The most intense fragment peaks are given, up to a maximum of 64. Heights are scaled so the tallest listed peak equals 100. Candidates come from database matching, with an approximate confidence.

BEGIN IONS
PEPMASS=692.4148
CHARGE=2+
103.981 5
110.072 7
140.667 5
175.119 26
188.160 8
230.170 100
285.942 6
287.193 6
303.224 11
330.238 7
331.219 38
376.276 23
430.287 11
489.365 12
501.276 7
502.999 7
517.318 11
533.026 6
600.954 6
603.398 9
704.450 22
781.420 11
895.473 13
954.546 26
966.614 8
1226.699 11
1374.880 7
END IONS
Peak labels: y1 = 376.276 | y2 = 489.365 | y3 = 603.398 | y4 = 704.450 | y6 = 954.546 | b1 = 331.219 | b2 = 430.287 | b3 = 517.318 | b6 = 895.473 | a1 = 303.224 | cleaved tag = 230.170
Best candidate: [+229.1629]-TVSYTNLK[+229.1629]
Conf.: 99%
Modifications: a TMT 6/10/11-plex tag on the N-terminus and a TMT 6/10/11-plex tag on K8; Elemental formula: C57[13C]8H108N12[15N]2O18; Calculated mass: 1382.8175 Da; Error: -1.8 ppm; Matched intensity: 67%; Cleavages seen: 7 of 7; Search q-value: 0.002; Protein: Discoidin domain-containing receptor 2 (DDR2, Q16832); Position in protein: 681-688; Species: Homo sapiens; Measured neutral mass: 1382.815 Da; Order not fixed by the main ion series: none

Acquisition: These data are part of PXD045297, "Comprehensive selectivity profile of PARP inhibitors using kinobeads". The biological material was derived from Homo sapiens. Conditions of this sample: material: lysate mix of HEK293, K-562, HepG2 cells and placenta; method: kinobeads pull-down, TMT labelled. Digestion was done with trypsin.